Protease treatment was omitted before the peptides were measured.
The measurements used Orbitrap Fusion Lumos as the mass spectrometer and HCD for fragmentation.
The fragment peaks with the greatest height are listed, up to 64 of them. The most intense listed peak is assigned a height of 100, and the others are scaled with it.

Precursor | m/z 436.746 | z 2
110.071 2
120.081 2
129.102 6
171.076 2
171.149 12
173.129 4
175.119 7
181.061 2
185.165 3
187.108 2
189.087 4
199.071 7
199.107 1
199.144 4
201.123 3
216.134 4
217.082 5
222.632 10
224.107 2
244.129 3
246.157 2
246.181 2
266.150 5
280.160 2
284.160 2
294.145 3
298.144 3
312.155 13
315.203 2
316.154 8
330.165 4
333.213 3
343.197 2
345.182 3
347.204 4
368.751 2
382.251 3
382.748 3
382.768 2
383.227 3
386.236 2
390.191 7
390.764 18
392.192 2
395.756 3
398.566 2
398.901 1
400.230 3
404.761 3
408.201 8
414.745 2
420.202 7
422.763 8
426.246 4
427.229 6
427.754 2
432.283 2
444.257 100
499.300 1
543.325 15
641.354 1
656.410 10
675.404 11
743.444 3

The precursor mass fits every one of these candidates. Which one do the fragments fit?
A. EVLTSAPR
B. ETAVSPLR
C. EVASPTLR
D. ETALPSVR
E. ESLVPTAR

E, that is, ESLVPTAR. A count of matched b and y ions gives 3 for A, 2 for B, 2 for C, 2 for D and 10 for E.

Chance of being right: 99%
Assignments: 175.119 y1; 246.157 y2; 347.204 y3; 444.257 y4; 222.632 y4^2; 543.325 y5; 656.410 y6; 743.444 y7; 217.082 b2; 330.165 b3; 426.246 y4-H2O; 427.229 y4-NH3; 199.071 b2-H2O; 312.155 b3-H2O; 189.087 a2; 173.129 internal-SL-CO; 199.107 internal-PT; 201.123 internal-SL
Likely also present: VVSGVVSKV [z=2] - 199.144 b2; 246.181 y2; 333.213 y3; 343.197 b4; 432.283 y4; 675.404 y7